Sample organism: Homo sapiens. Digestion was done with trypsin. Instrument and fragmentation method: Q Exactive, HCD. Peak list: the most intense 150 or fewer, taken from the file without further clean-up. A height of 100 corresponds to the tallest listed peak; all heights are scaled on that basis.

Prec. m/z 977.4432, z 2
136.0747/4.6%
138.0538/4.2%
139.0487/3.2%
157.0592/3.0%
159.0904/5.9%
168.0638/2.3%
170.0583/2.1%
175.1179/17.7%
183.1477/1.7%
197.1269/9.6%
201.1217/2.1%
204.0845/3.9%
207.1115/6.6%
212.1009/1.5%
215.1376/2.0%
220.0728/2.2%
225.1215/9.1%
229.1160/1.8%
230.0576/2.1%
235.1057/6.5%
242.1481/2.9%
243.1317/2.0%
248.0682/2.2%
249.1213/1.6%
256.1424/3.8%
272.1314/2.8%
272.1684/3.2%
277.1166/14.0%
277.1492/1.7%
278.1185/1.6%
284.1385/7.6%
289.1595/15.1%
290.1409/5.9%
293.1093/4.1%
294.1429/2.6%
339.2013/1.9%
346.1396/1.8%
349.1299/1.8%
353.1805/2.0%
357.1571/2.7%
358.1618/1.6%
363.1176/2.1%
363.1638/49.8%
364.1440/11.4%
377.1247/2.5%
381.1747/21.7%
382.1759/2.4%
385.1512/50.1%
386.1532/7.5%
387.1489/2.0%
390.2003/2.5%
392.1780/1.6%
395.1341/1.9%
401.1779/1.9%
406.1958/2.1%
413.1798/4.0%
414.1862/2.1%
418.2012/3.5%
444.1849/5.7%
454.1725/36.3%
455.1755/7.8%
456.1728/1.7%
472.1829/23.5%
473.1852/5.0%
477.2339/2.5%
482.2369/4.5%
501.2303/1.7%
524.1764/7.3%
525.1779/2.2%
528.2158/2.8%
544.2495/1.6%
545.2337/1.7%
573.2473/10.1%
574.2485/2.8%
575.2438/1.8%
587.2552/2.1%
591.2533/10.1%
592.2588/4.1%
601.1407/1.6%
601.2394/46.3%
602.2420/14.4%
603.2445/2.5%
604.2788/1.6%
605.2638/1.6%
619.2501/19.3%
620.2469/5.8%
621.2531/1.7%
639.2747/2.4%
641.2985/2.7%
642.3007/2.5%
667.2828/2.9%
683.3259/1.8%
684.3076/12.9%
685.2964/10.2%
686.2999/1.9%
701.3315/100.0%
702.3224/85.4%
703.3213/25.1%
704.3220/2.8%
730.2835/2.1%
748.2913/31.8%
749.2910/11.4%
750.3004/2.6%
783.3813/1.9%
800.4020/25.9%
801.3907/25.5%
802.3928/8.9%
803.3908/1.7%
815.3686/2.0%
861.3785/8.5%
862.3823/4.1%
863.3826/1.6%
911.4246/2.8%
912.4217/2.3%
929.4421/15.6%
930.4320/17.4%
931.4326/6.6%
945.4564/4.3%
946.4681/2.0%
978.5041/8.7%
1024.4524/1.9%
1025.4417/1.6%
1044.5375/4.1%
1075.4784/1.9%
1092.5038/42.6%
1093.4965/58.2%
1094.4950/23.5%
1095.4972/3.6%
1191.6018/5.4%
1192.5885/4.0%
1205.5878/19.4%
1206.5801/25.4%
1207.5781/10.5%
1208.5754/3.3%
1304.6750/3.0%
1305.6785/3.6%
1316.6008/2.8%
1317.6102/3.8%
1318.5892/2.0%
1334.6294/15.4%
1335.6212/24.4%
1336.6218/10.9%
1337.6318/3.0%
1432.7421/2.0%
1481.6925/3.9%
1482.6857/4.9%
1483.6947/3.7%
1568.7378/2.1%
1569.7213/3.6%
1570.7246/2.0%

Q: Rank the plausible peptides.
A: [Gln->pyro-Glu]-QLC[Carbamidomethyl]SFEIYEVPWEDR
Estimated probability: 90%

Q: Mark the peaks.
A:
702.32	y5
1093.50	y8
385.15	b3
601.24	b5-H2O
454.17	b4-H2O
748.29	b6
801.39	y6
1206.58	y9
703.32	y5 isotope
1335.62	y10
472.18	b4
1094.50	y8 isotope
619.25	b5
175.12	y1
930.43	y7
602.24	b5-H2O isotope
277.12	FE internal
684.31	y5-H2O
749.29	b6 isotope
1336.62	y10 isotope
1207.58	y9 isotope
685.30	y5-NH3
591.25	a5
197.13	a2
225.12	b2
802.39	y6 isotope
861.38	b7
455.18	b4-H2O isotope
284.14	PW internal
386.15	b3 isotope
524.18	C[Carbamidomethyl]SFE internal
207.11	b2-H2O
931.43	y7 isotope
235.11	SF internal
159.09	immonium W
290.14	y2
473.19	b4 isotope
1482.69	y11
136.07	immonium Y
592.26	a5 isotope
862.38	b7 isotope
413.18	PWE internal
1317.61	y10-H2O
256.14	PW-CO internal
1483.69	y11 isotope
1095.50	y8 2nd isotope
1569.72	y12
1208.58	y9 2nd isotope
1337.63	y10 2nd isotope
272.13	y2-H2O
704.32	y5 2nd isotope
357.16	a3
750.30	b6 2nd isotope
477.23	SFEI internal
390.20	FEI internal
603.24	b5-H2O 2nd isotope
377.12	C[Carbamidomethyl]SF-H2O internal
220.07	C[Carbamidomethyl]S-CO internal
525.18	C[Carbamidomethyl]SFE internal isotope
248.07	C[Carbamidomethyl]S internal
730.28	b6-H2O
201.12	EV-CO internal
406.20	EIY internal
230.06	C[Carbamidomethyl]S-H2O internal
587.26	y4-H2O
414.19	PWE internal isotope
1318.59	y10-NH3
243.13	EI internal
215.14	EI-CO internal
1570.72	y12 isotope
783.38	y6-H2O
401.18	y3-H2O
395.13	C[Carbamidomethyl]SF internal
1075.48	y8-H2O
686.30	y5-NH3 isotope
1024.45	b8
229.12	EV internal
803.39	y6 2nd isotope
278.12	FE internal isotope
863.38	b7 2nd isotope
249.12	FE-CO internal
605.26	y4
392.18	YEV internal

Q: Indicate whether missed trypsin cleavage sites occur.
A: No, none.

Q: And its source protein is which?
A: Cystatin-S (CST4, P01036), residues 116 to 130.